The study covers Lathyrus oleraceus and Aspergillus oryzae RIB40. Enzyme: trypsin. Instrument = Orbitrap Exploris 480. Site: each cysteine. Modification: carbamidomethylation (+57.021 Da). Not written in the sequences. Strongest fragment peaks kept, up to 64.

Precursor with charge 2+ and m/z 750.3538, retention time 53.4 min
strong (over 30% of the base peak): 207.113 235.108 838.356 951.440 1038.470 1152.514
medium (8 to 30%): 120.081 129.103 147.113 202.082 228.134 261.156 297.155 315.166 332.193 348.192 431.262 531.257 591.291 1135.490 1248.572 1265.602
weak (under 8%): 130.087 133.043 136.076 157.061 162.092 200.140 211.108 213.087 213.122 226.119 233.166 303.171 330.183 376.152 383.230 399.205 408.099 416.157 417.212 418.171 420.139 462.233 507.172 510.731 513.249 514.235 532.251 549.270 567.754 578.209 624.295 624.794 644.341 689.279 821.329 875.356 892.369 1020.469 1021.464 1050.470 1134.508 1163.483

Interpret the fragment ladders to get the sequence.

Converting the precursor at m/z 750.3538 (2+) to neutral mass gives 1498.693 Da.

y series | from C-terminus | start H2O + H+ (19.018):
y1 147.113: +128.095 = K
y2 261.156: +114.043 = N
y3 332.193: +71.037 = A
y4 431.262: +99.069 = V
y5 591.291: +160.029 = C(+57.02)
y7 838.356: +247.065 = a mass that would fit C(+57.02) + S
y8 951.440: +113.084 = L/I
y9 1038.470: +87.030 = S
y10 1152.514: +114.044 = N
y11 1265.602: +113.088 = L/I
Gap from the last y ion to MH+: 234.10 = a mass that would fit A + Y, or F + S, or H + P

With a proton (1.007) as the starting point, the b ladder from the N-terminus reads:
b2 235.108: +234.101 = a mass that would fit A + Y, or F + S, or H + P
b3 348.192: +113.084 = L/I
b4 462.233: +114.041 = N
b5 549.270: +87.037 = S

Putting the steps together: [234.101 Da]LNSL[247.065 Da]CVANK. This is not a full sequence. Any L could be I.

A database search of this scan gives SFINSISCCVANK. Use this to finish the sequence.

Gap 234.101 -> SF (234.100)
Gap 247.065 -> SC[+57.0215] (247.063)
Peptide mass: 1498.691 Da (calculated).

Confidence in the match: very strong
Interpreted peaks: {"120.081": "Imm-F", "129.103": "y1-H2O", "130.087": "y1-NH3", "133.043": "Imm-C(cam)", "147.113": "y1", "200.140": "internal IN-CO", "202.082": "internal NS", "207.113": "a2", "228.134": "internal IN", "235.108": "b2", "261.156": "y2", "315.166": "y3-NH3", "330.183": "b3-H2O", "332.193": "y3", "348.192": "b3", "408.099": "internal SCC", "420.139": "internal CCV", "431.262": "y4", "462.233": "b4", "507.172": "internal SCCV", "510.731": "y9-H2O 2+", "531.257": "b5-H2O", "549.270": "b5", "567.754": "y10-H2O 2+", "591.291": "y5", "624.295": "y11-H2O 2+", "624.794": "y11-NH3 2+", "644.341": "b6-H2O", "821.329": "y7-NH3", "838.356": "y7", "951.440": "y8", "1020.469": "y9-H2O", "1021.464": "y9-H2O isotope", "1038.470": "y9", "1134.508": "y10-H2O", "1135.490": "y10-NH3", "1152.514": "y10", "1248.572": "y11-NH3", "1265.602": "y11"}